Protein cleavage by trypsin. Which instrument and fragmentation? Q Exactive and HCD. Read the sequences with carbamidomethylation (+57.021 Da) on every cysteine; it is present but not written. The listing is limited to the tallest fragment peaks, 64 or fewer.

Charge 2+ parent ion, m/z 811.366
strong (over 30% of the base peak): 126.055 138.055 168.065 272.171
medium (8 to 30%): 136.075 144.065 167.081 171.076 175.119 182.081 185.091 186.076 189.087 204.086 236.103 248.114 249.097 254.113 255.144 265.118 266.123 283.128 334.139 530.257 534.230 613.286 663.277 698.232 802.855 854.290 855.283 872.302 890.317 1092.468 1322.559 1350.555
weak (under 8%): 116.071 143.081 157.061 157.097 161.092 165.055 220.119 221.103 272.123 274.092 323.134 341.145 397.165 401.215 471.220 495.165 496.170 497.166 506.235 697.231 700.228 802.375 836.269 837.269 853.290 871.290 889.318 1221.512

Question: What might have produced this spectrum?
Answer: (pyro)-QGVEHEASRDEEPR, probability 0.99

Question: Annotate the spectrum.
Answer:
* 175.119 = y1
* 255.144 = y2-NH3
* 272.171 = y2
* 401.215 = y3
* 471.220 = y8-H2O++
* 506.235 = a5
* 530.257 = y4
* 534.230 = b5
* 613.286 = y10++
* 663.277 = b6
* 802.855 = precursor-NH3++
* 1092.468 = b10
* 1221.512 = b11
* 1322.559 = a12
* 1350.555 = b12

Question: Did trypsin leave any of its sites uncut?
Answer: 1; cleavage was missed after R9.

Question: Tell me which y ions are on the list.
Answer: y1, y2, y3, y4 and y10.